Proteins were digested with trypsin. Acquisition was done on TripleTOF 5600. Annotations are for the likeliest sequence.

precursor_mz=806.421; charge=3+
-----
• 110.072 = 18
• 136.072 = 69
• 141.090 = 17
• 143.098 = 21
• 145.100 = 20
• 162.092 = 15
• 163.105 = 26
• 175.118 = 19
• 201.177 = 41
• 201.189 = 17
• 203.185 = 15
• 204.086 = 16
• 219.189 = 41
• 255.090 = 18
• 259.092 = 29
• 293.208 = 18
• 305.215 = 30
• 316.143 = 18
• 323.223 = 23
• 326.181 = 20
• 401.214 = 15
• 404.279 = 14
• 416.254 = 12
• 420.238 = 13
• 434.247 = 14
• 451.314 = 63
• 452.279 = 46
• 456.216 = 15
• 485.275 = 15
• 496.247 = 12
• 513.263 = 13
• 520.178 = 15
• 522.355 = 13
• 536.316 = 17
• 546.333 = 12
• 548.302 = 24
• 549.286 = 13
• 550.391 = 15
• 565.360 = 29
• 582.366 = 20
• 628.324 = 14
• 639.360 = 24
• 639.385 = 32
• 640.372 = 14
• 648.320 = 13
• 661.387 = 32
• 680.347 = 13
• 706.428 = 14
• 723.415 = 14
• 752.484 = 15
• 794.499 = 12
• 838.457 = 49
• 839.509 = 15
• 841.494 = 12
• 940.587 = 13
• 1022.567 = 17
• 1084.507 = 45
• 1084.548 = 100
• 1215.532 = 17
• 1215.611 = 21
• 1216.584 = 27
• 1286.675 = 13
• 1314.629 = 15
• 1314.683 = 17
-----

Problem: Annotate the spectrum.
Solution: 1084.548 (b7), 136.072 (immonium Y), 451.314 (y1), 838.457 (b5), 452.279 (b1), 639.385 (y3), 565.360 (b2), 582.366 (y2), 1314.629 (b9), 839.509 (y5)

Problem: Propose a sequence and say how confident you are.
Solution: (itraq8)-FITGDMDMVYTSLGMK(itraq8)
Confidence: confident

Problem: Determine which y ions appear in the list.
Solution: y1, y2, y3 and y5.

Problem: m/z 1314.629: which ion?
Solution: At m/z 1314.629: b9, corresponding to the first 9 residues (FITGDMDMV), charge 1+.